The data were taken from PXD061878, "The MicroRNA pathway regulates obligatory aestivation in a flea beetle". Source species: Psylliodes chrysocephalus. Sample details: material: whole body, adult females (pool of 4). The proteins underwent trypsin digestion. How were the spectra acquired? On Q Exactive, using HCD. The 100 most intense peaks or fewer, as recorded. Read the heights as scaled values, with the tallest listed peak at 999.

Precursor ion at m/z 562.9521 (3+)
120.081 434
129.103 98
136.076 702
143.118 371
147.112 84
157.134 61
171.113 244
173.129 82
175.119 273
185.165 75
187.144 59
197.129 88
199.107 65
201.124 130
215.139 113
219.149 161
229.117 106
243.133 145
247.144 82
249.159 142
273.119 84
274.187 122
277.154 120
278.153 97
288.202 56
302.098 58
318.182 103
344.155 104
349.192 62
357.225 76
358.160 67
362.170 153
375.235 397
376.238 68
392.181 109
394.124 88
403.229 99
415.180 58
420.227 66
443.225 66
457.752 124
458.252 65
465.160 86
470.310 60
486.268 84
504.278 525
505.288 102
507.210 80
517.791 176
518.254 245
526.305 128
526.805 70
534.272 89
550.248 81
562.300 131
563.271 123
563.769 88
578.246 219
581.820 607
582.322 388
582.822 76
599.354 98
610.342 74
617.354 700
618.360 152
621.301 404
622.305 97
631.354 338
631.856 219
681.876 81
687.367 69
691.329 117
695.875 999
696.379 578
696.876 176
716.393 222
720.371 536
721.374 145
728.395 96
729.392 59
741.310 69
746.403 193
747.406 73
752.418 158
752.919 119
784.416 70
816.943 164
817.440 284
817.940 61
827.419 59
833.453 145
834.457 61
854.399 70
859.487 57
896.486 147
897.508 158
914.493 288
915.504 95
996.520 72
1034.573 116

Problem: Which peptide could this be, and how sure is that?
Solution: IADDYLYIVSNAAMK
Certainty: high
Runners-up: nothing close

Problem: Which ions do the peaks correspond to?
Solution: y1+ (147.112); y2+ (278.153); y3+ (349.192); y4+ (420.227); y5+ (534.272); y6+ (621.301); y7+ (720.371); y8+ (833.453); y9+ (996.520); b4+ (415.180); b5+ (578.246); b6+ (691.329); b7+ (854.399); y1-H2O+ (129.103); a2+ (157.134); a5+ (550.248); imm. Y (136.076); y6+ iso1 (622.305); y7+ iso1 (721.374); y8+ iso1 (834.457)

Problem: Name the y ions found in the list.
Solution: y1, y2, y3, y4, y5, y6, y7, y8 and y9.

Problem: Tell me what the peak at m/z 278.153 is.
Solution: You are looking at y2+ at m/z 278.153, which corresponds to the last 2 residues (MK), charge 1+.